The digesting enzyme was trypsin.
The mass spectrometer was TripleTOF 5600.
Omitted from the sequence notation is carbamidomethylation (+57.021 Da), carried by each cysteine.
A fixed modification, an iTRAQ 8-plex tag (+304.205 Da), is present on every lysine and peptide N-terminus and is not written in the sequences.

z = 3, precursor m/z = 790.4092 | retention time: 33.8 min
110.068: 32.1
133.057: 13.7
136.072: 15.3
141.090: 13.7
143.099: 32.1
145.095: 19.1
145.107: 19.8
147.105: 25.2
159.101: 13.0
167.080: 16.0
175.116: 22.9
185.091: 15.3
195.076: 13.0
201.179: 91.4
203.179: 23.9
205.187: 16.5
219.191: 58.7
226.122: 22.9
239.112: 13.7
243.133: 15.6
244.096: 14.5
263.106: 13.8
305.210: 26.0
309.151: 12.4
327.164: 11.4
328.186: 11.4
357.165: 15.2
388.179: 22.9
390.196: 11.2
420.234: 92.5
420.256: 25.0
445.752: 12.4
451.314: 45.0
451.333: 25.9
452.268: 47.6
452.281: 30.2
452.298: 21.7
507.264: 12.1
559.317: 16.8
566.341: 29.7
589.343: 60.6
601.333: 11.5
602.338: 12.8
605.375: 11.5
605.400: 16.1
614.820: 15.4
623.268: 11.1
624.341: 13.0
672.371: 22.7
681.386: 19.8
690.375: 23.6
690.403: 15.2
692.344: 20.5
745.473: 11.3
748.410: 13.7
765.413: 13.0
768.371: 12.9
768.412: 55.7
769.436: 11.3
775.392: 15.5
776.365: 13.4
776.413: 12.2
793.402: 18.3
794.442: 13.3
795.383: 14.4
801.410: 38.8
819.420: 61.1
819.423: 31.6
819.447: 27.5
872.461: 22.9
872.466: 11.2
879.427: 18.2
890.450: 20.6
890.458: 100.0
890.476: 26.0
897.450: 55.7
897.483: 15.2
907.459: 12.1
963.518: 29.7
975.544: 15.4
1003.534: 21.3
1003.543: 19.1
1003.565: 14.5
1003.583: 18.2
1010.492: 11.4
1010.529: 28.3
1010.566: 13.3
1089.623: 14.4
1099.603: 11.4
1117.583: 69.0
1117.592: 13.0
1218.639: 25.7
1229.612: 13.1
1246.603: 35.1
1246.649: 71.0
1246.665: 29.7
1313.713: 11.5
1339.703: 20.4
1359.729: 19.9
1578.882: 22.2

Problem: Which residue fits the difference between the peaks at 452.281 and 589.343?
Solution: The gap amounts to 137.062; the matching residue is histidine (H) at residue mass 137.059.

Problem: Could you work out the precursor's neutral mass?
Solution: In daltons, 2368.206, from (m/z − 1.00728) × 3.

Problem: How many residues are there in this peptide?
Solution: Length: 15 residues.

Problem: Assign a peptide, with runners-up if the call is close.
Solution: FHTEALNELLESDDK, firm, 99%

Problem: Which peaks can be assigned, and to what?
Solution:
| m/z | ion |
|---|---|
| 305.210 | intact tag |
| 451.314 | y1 |
| 452.281 | b1 |
| 566.341 | y2 |
| 589.343 | b2 |
| 614.820 | b8-H2O^2 |
| 672.371 | b3-H2O |
| 690.375 | b3 |
| 768.412 | y4 |
| 801.410 | b4-H2O |
| 819.423 | b4 |
| 872.461 | b5-H2O |
| 879.427 | y5-H2O |
| 890.476 | b5 |
| 897.450 | y5 |
| 1003.543 | b6 |
| 1010.529 | y6 |
| 1099.603 | b7-H2O |
| 1117.592 | b7 |
| 1218.639 | a8 |
| 1229.612 | b8-NH3 |
| 1246.649 | b8 |
| 1359.729 | b9 |